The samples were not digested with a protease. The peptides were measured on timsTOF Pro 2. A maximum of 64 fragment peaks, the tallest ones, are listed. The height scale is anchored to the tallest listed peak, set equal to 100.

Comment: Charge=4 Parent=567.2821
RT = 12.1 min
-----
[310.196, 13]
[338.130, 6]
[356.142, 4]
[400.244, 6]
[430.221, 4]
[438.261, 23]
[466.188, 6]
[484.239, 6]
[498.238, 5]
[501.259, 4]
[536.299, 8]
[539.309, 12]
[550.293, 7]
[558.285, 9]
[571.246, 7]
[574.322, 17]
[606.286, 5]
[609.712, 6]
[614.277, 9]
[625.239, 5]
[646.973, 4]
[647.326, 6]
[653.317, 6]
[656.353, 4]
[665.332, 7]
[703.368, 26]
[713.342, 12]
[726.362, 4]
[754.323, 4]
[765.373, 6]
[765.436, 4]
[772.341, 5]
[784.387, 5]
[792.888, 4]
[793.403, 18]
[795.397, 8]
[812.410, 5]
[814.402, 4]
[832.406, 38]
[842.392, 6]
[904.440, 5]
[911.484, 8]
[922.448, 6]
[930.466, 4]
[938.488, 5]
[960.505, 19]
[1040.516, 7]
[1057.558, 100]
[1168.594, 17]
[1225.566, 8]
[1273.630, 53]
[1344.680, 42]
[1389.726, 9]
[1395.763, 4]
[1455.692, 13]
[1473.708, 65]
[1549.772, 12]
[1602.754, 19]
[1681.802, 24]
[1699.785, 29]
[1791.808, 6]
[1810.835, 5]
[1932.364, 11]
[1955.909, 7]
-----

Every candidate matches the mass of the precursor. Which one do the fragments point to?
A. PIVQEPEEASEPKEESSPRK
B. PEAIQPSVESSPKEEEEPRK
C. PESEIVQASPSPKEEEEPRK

The answer is A, PIVQEPEEASEPKEESSPRK.

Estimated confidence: 0.99
Assignments: 338.130: int(EPE-H2O), 356.142: int(EPE), 438.261: b4, 484.239: int(EPKE), 550.293: b5-NH3, 574.322: y5, 647.326: b6-NH3, 703.368: y6, 793.403: b7, 814.402: y7-H2O, 832.406: y7, 904.440: b8-H2O, 922.448: b8, 960.505: y8, 1040.516: y9-NH3, 1057.558: y9, 1168.594: y10-H2O, 1273.630: y11, 1344.680: y12, 1455.692: y13-H2O, 1473.708: y13, 1602.754: y14, 1681.802: y15-H2O, 1699.785: y15, 1810.835: y16-H2O